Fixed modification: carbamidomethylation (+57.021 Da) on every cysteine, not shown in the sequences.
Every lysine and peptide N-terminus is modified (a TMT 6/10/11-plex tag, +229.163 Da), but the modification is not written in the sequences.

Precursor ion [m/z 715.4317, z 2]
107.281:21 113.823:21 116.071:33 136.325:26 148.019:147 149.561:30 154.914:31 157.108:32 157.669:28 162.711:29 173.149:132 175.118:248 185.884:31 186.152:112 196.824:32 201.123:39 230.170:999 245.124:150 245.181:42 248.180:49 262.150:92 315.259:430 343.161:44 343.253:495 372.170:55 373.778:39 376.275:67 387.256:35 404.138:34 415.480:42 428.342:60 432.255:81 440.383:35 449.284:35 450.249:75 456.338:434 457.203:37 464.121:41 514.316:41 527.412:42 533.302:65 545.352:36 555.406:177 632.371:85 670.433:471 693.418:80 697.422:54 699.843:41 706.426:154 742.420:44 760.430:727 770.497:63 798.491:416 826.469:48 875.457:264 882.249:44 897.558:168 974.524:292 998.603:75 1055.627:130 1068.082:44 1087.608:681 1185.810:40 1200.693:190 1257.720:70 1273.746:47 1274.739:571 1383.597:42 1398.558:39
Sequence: ILVDQVTGISR [almost certain, 99%]
Share of listed intensity explained: 72% | Backbone bonds with an ion: 10 of 10 | Source protein: ELAV-like protein 2 (Elavl2, Q60899) | Residues: 156-166 | Organism: Mus musculus | Measured neutral mass: 1428.849 Da | Order not shown by the fragments: none
Assignments: whole tag = 230.17; y7 = 760.43; y10 = 1087.61; b1 = 343.25; b4 = 670.43; b2 = 456.34; a1 = 315.26; b5 = 798.49; y9 = 974.52; y8 = 875.46; y1 = 175.12; b3 = 555.41; b6 = 897.56; precursor-H2O++ = 706.43; y2-NH3 = 245.12; b8 = 1055.63; y2 = 262.15; y6 = 632.37; y4 = 432.26; b7 = 998.60; y5 = 533.30; a5 = 770.50; a2 = 428.34; int. VDQ = 343.16; y7-H2O = 742.42; a3 = 527.41; int. VT = 201.12; y1-H2O = 157.11

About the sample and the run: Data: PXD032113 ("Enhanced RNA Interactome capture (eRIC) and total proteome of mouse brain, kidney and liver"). Derived from Mus musculus. Peptides were generated by digestion with trypsin. Instrument | Orbitrap Fusion Lumos.